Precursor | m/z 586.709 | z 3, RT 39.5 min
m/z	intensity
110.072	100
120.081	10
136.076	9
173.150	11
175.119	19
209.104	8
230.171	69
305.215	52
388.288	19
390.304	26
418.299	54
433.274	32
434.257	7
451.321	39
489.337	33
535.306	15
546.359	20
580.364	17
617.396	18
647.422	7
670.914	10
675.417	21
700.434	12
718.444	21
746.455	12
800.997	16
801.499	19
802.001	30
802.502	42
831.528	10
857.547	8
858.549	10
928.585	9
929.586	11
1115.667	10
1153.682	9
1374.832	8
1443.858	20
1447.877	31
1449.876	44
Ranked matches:
1. [TMTpro]-LAWAK[TMTpro]EK[TMTpro]: 0.99
Elemental formula: C64[13C]21H139N13[15N]6O19; Monoisotopic mass: 1757.1021 Da; Intensity explained: 30%; Protein's organism: Mus musculus; Residues whose order the peaks leave open: none
Peak assignments: 418.299 = b1; 305.215 = cleaved tag; 451.321 = y1; 489.337 = b2; 390.304 = a1; 675.417 = b3; 580.364 = y2; 746.455 = b4; 670.914 = y6^2+; 647.422 = a3

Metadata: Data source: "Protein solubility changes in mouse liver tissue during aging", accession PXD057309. Organism of origin: Mus musculus. Sample conditions: run type: fraction series; material: liver; fraction: 15. Digestion: trypsin. Spectra were recorded on Orbitrap Exploris 480 using HCD fragmentation.